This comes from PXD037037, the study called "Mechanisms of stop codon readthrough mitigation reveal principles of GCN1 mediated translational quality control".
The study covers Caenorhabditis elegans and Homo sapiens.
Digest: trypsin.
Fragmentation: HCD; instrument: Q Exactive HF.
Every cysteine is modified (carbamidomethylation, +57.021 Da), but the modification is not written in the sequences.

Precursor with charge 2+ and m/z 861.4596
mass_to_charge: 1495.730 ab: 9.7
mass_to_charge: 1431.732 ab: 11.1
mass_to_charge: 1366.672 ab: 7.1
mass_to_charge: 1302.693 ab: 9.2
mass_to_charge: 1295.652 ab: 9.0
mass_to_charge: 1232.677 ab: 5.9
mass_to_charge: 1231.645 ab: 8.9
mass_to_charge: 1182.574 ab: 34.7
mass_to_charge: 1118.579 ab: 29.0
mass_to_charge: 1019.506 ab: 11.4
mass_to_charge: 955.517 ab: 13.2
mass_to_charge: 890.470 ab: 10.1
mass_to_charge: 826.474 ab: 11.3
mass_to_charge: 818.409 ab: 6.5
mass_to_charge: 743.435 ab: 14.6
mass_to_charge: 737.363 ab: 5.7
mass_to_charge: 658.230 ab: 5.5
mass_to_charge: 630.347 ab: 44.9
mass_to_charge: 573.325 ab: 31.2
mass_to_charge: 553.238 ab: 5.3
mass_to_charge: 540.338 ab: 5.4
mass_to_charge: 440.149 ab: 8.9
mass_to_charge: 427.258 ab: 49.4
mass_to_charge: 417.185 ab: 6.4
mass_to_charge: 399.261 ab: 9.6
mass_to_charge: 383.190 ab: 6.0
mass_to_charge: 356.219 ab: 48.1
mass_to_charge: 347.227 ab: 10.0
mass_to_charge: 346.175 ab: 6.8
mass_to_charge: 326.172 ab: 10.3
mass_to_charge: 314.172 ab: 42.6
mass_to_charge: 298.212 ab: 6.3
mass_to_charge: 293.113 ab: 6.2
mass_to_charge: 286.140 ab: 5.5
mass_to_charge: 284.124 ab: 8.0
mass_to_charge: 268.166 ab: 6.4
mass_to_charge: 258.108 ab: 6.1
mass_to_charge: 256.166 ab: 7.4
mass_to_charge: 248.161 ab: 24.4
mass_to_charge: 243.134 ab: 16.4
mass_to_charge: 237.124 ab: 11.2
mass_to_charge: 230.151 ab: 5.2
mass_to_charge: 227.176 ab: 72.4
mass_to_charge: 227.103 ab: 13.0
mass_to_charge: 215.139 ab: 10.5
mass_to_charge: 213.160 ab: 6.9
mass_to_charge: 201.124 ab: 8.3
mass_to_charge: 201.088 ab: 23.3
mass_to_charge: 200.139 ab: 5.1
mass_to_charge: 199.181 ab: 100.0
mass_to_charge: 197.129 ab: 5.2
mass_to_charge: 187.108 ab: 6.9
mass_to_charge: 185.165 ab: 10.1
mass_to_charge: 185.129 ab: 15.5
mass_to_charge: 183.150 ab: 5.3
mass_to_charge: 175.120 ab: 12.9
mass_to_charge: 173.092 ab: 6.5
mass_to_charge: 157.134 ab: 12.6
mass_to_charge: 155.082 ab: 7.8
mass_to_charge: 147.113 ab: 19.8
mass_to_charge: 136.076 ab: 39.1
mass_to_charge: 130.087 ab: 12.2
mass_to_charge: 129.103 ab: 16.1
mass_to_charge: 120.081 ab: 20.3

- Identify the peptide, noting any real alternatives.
  IIEAIYEM[+15.9949]LGPEVTK
Posterior probability: 0.99
Next best: n/a

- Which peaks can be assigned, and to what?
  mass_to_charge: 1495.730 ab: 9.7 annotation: y13
mass_to_charge: 1431.732 ab: 11.1 annotation: y13-CH4SO
mass_to_charge: 1366.672 ab: 7.1 annotation: ?
mass_to_charge: 1302.693 ab: 9.2 annotation: y12-CH4SO
mass_to_charge: 1295.652 ab: 9.0 annotation: y11
mass_to_charge: 1232.677 ab: 5.9 annotation: ?
mass_to_charge: 1231.645 ab: 8.9 annotation: ?
mass_to_charge: 1182.574 ab: 34.7 annotation: y10
mass_to_charge: 1118.579 ab: 29.0 annotation: y10-CH4SO
mass_to_charge: 1019.506 ab: 11.4 annotation: y9
mass_to_charge: 955.517 ab: 13.2 annotation: ?
mass_to_charge: 890.470 ab: 10.1 annotation: y8
mass_to_charge: 826.474 ab: 11.3 annotation: ?
mass_to_charge: 818.409 ab: 6.5 annotation: ?
mass_to_charge: 743.435 ab: 14.6 annotation: y7
mass_to_charge: 737.363 ab: 5.7 annotation: ?
mass_to_charge: 658.230 ab: 5.5 annotation: ?
mass_to_charge: 630.347 ab: 44.9 annotation: y6
mass_to_charge: 573.325 ab: 31.2 annotation: y5
mass_to_charge: 553.238 ab: 5.3 annotation: ?
mass_to_charge: 540.338 ab: 5.4 annotation: b5
mass_to_charge: 440.149 ab: 8.9 annotation: internal YEM[+15.9949]
mass_to_charge: 427.258 ab: 49.4 annotation: b4
mass_to_charge: 417.185 ab: 6.4 annotation: ?
mass_to_charge: 399.261 ab: 9.6 annotation: a4
mass_to_charge: 383.190 ab: 6.0 annotation: internal GPEV
mass_to_charge: 356.219 ab: 48.1 annotation: b3
mass_to_charge: 347.227 ab: 10.0 annotation: y3
mass_to_charge: 346.175 ab: 6.8 annotation: ?
mass_to_charge: 326.172 ab: 10.3 annotation: internal PEV
mass_to_charge: 314.172 ab: 42.6 annotation: internal IEA
mass_to_charge: 298.212 ab: 6.3 annotation: ?
mass_to_charge: 293.113 ab: 6.2 annotation: internal YE
mass_to_charge: 286.140 ab: 5.5 annotation: ?
mass_to_charge: 284.124 ab: 8.0 annotation: internal GPE
mass_to_charge: 268.166 ab: 6.4 annotation: internal LGP
mass_to_charge: 258.108 ab: 6.1 annotation: ?
mass_to_charge: 256.166 ab: 7.4 annotation: ?
mass_to_charge: 248.161 ab: 24.4 annotation: y2
mass_to_charge: 243.134 ab: 16.4 annotation: internal IE
mass_to_charge: 237.124 ab: 11.2 annotation: ?
mass_to_charge: 230.151 ab: 5.2 annotation: y2-H2O
mass_to_charge: 227.176 ab: 72.4 annotation: b2
mass_to_charge: 227.103 ab: 13.0 annotation: internal PE
mass_to_charge: 215.139 ab: 10.5 annotation: internal IE-CO
mass_to_charge: 213.160 ab: 6.9 annotation: ?
mass_to_charge: 201.124 ab: 8.3 annotation: internal VT
mass_to_charge: 201.088 ab: 23.3 annotation: internal EA
mass_to_charge: 200.139 ab: 5.1 annotation: ?
mass_to_charge: 199.181 ab: 100.0 annotation: a2
mass_to_charge: 197.129 ab: 5.2 annotation: ?
mass_to_charge: 187.108 ab: 6.9 annotation: ?
mass_to_charge: 185.165 ab: 10.1 annotation: ?
mass_to_charge: 185.129 ab: 15.5 annotation: internal AI
mass_to_charge: 183.150 ab: 5.3 annotation: ?
mass_to_charge: 175.120 ab: 12.9 annotation: ?
mass_to_charge: 173.092 ab: 6.5 annotation: internal EA-CO
mass_to_charge: 157.134 ab: 12.6 annotation: internal AI-CO
mass_to_charge: 155.082 ab: 7.8 annotation: internal GP
mass_to_charge: 147.113 ab: 19.8 annotation: y1
mass_to_charge: 136.076 ab: 39.1 annotation: immonium Y
mass_to_charge: 130.087 ab: 12.2 annotation: y1-NH3
mass_to_charge: 129.103 ab: 16.1 annotation: y1-H2O
mass_to_charge: 120.081 ab: 20.3 annotation: ?